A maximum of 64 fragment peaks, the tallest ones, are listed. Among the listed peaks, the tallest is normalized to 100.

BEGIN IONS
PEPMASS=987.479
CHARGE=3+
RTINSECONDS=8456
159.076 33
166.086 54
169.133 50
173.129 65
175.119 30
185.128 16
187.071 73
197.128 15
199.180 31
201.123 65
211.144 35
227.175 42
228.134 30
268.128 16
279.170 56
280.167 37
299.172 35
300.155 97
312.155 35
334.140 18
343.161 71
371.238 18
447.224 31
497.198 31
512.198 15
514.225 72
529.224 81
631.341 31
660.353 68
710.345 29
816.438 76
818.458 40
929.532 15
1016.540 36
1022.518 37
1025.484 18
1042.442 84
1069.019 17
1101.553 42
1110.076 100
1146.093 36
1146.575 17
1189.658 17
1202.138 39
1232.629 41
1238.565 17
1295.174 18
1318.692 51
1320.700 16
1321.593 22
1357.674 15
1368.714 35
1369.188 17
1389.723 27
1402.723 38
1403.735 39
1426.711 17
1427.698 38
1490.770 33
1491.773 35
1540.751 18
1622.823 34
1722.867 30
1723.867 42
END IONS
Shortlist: {"DALNDPSTGGNPVTMTAENTRPLLESLF": 0.90}
PTMs: none
Source protein: Alcohol dehydrogenase 2 (SPO2609, Q5LQ86)
Position in protein: 354-381
Organism: Ruegeria pomeroyi
Residues the ladder does not order: D1-A2, N4-D5, P6-N11, P12-V13, T14-M15, N19-R21, P22-S26
Peak labels:
159.076 a2
166.086 y1
187.071 b2
279.170 y2
299.172 int ALN
300.155 b3
334.140 int TMT
343.161 int LND
512.198 b5-NH3
514.225 int PSTGGN
529.224 b5
818.458 y7
1042.442 b11
1189.658 y10
1238.565 b13
1318.692 y11
1321.593 b14-H2O
1389.723 y12
1490.770 y13
1491.773 y13 M+1
1722.867 y15
1723.867 y15 M+1

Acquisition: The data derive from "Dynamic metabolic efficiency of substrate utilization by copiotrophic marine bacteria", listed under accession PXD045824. The study's record names Alteromonas macleodii and Ruegeria pomeroyi DSS-3. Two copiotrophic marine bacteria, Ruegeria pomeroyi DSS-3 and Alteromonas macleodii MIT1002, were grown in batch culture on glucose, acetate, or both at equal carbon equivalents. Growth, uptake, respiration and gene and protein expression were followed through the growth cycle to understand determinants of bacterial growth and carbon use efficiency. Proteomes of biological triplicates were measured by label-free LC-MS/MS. The sample: strain: DSS-3; material: cells; medium: acetate. Protein digestion was performed with trypsin. The peptides were measured on Orbitrap Fusion.